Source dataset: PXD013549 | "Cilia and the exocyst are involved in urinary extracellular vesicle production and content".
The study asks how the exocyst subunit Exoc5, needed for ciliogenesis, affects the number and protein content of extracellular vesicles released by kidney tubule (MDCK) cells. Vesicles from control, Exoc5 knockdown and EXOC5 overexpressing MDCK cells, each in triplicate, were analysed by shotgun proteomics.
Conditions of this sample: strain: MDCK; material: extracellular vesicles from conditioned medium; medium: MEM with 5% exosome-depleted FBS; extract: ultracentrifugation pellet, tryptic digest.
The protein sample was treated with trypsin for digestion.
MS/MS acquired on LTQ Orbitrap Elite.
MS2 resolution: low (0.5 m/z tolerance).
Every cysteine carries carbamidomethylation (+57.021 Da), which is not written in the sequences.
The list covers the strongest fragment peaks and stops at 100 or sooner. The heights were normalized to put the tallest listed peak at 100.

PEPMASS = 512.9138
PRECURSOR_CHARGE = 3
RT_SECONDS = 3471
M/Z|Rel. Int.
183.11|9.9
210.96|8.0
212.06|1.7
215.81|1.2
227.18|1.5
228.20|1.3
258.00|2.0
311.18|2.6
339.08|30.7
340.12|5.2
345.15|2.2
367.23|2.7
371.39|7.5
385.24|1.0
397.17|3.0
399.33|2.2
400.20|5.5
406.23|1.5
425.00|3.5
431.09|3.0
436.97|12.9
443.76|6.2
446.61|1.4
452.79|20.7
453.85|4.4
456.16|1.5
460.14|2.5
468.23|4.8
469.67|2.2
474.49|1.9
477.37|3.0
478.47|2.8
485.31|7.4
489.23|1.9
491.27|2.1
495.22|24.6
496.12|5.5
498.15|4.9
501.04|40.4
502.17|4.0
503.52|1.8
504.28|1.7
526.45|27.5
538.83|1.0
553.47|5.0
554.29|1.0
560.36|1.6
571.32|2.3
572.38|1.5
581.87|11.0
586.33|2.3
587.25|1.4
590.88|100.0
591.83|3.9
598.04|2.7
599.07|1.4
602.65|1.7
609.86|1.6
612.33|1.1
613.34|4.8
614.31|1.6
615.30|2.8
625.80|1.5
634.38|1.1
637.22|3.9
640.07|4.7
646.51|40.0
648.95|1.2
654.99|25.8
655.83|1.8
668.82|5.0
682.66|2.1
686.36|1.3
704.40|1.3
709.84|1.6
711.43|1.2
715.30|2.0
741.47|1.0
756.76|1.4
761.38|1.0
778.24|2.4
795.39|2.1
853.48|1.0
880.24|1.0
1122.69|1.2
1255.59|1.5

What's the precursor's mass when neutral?
Using (m/z − 1.00728) × 3, the mass is 1535.720 Da.

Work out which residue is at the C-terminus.
Lysine, K.

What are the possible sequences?
1) EVQEFYKDTYSK: 0.99

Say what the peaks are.
- y3, 397.17
- y4, 498.15
- y5, 613.34
- y6 2+, 371.39
- y7 2+, 452.79
- y8 2+, 526.45
- y9 2+, 590.88
- y10 2+, 654.99
- y10 3+, 436.97
- y9-H2O 2+, 581.87
- b3-H2O, 339.08
- b4-H2O, 468.23
- b5-H2O, 615.30
- y5 iso1, 614.31